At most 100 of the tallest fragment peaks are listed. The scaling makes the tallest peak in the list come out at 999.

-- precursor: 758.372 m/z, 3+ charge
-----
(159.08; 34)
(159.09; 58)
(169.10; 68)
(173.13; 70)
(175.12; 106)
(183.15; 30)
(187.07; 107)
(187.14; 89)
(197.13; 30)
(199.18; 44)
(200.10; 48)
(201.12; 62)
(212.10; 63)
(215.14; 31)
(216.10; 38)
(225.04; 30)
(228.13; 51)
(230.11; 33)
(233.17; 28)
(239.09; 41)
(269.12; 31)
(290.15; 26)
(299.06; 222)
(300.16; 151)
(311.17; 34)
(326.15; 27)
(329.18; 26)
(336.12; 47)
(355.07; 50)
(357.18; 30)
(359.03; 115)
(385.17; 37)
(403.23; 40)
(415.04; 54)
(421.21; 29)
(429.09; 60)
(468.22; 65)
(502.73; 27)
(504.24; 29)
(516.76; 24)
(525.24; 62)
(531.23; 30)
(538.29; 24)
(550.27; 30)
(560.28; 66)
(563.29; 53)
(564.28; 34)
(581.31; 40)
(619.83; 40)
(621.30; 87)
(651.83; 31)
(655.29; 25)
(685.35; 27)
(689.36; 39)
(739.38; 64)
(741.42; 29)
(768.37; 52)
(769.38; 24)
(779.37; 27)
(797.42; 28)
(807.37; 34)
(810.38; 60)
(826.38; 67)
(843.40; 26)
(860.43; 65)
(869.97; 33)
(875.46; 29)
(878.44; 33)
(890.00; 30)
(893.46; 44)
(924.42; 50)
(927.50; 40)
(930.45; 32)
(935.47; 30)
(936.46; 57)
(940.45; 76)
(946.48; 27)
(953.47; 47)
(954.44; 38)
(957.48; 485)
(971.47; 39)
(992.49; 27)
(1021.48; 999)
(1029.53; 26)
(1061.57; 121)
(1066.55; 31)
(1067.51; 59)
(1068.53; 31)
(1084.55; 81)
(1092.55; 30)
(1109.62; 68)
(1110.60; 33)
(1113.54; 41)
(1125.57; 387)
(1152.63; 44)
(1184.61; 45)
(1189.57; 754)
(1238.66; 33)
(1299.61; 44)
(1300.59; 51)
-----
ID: GELFGPGNAQLPAPNM[+15.9949]LM[+15.9949]IDR
Confidence: confident, 99%
Molecular formula: C98H157N27O31S2
Calculated mass: 2272.0980 Da
Share of listed intensity explained: 55%
Bonds covered: 12 of 20
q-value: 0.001
Protein: 3-hydroxydecanoyl-[acyl-carrier-protein] dehydratase (fabA, O33877)
Position in protein: 18-38
Protein's organism: Pseudomonas aeruginosa
Measured neutral mass: 2272.094 Da
Ion assignments: 159.08 [a2]; 175.12 [y1]; 187.07 [b2]; 212.10 [GPG internal]; 269.12 [PGN internal]; 290.15 [y2]; 300.16 [b3]; 326.15 [GPGN internal]; 403.23 [y3]; 468.22 [PGNAQ internal]; 502.73 [y8-NH3(2+)]; 550.27 [y4]; 581.31 [PGNAQL internal]; 619.83 [y11-CH4SO(2+)]; 651.83 [y11(2+)]; 810.38 [y6]; 826.38 [b9-NH3]; 843.40 [b9]; 860.43 [y7-CH4SO]; 924.42 [y7]; 954.44 [b10-NH3]; 957.48 [y8-CH4SO]; 971.47 [b10]; 1021.48 [y8]; 1066.55 [b11-H2O]; 1067.51 [b11-NH3]; 1084.55 [b11]; 1125.57 [y10-CH4SO]; 1189.57 [y10]; 1238.66 [y11-CH4SO]

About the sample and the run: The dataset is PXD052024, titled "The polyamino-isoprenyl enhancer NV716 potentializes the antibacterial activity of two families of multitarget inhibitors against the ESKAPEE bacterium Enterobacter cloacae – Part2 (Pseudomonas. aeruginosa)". The biological material was derived from Pseudomonas aeruginosa BWHPSA046. Conditions of this sample: strain: PAO1; material: total cell lysate; extract: streptavidin enrichment of desthiobiotin-clicked proteins. Proteins were digested with trypsin. Data were collected on Q Exactive Plus. Where isotope peaks gave a fragment's charge, it was converted to its singly charged m/z.